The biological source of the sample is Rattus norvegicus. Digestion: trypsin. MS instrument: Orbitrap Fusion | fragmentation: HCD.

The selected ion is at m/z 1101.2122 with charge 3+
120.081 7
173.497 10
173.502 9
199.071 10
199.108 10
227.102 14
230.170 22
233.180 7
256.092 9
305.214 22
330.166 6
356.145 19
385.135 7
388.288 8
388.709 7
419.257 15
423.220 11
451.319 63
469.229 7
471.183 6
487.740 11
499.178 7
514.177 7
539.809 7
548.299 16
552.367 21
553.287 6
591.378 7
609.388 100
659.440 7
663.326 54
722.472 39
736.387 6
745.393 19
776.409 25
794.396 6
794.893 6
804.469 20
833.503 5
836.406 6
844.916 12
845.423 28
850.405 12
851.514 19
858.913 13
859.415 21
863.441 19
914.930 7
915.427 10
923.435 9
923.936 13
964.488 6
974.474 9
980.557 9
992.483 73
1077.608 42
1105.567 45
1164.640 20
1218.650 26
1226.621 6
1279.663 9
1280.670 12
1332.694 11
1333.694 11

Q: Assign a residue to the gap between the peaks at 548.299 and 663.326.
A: That is a gap of 115.027, so it matches aspartate (D) (residue mass 115.027).

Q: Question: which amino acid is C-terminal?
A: Lysine, symbol K.

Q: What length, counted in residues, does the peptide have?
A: Residues: 24.

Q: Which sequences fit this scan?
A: {"[+304.2071]-NEDLSELLNGM[+15.9949]DEELDSPEELGTK[+304.2071]": "99%"}

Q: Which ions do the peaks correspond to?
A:
int. PE-CO 199.108
int. PE 227.102
tag ion 305.214
int. LSE 330.166
int. PEE 356.145
b1 419.257
y1 451.319
int. PEEL 469.229
b2 548.299
y2 552.367
y3-H2O 591.378
y3 609.388
b3 663.326
y4 722.472
b4 776.409
y5-H2O 833.503
b5-H2O 845.423
y5 851.514
b5 863.441
a6 964.488
b6-H2O 974.474
y6 980.557
b6 992.483
y7 1077.608
b7 1105.567
y8 1164.640
b8 1218.650
y9 1279.663
y9 M+1 1280.670
b9 1332.694
b9 M+1 1333.694